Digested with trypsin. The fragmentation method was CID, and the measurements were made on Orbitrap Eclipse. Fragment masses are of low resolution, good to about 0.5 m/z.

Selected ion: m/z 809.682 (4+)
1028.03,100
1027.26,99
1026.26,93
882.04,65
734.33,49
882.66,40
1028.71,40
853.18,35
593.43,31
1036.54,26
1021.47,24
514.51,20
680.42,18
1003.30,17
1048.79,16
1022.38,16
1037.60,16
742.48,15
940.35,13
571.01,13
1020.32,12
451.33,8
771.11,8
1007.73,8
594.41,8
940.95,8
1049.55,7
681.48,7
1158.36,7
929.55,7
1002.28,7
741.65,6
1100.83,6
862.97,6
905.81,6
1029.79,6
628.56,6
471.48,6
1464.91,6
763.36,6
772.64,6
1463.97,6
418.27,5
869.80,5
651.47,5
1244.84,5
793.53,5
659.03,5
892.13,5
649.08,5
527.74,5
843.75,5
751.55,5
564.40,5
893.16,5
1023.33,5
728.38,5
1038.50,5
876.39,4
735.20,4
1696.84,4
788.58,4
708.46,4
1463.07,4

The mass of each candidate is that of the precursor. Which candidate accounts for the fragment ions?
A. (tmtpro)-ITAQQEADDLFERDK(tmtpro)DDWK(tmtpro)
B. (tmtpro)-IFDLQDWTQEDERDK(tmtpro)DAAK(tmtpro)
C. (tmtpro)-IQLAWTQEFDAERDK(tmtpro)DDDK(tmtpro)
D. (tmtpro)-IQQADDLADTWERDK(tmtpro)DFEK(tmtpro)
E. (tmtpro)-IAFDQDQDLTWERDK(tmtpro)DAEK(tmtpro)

Result: B, (tmtpro)-IFDLQDWTQEDERDK(tmtpro)DAAK(tmtpro).

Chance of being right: 0.99
Annotated peaks: 451.33 y1 +K(tmtpro) | 593.43 y3 +AA | 708.46 y4 +D | 571.01 y5^2 +K(tmtpro) | 628.56 y6^2 +D | 771.11 y8^2 +ER | 1007.73 y12^2 | 1100.83 y13^2 +W | 734.33 y13^3 | 1158.36 y14^2 +D | 853.18 y16^3 +LQ | 940.35 y18^3 +FD | 418.27 b1 +(tmtpro)-I | 680.42 b3 +FD | 793.53 b4 +L | 1036.54 b6 +QD | 1048.79 b14^2 | 882.04 b16^3 +K(tmtpro)D | 594.41 y3 iso1 | 681.48 b3 iso1 | 1037.60 b6 iso1